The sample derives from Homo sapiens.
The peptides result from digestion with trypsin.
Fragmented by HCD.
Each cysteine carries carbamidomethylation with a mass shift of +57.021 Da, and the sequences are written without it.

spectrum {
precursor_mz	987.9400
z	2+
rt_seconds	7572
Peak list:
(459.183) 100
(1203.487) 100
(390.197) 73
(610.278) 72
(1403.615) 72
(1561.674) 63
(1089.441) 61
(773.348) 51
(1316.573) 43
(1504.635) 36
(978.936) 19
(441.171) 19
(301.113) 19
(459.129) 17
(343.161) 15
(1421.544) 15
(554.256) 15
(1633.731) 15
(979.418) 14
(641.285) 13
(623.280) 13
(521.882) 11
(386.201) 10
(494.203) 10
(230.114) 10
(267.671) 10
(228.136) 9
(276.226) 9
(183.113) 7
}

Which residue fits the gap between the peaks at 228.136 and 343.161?
Observed 115.025, residue mass 115.027, matched to aspartate (D).

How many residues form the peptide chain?
The peptide has 20 residues.

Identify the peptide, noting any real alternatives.
IGGDAGTSLNSNDYGYGGQ[Deamidated]K (99%)

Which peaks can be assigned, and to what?
y4 at 390.197; y6 +GY at 610.278; y7 +Y at 773.348; y10 +SND at 1089.441; y11 +N at 1203.487; y12 +L at 1316.573; y13 +S at 1403.615; y14 +T at 1504.635; y15 +G at 1561.674; b3 +IGG at 228.136; b4 +D at 343.161; b7-H2O at 554.256; b8-H2O at 641.285; prec-H2O++ at 978.936; prec-NH3++ at 979.418; internal AGT at 230.114; internal GGDA at 301.113

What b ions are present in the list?
b3 and b4.

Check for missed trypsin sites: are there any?
It has none.

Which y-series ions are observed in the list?
y4, y6, y7, y10, y11, y12, y13, y14 and y15.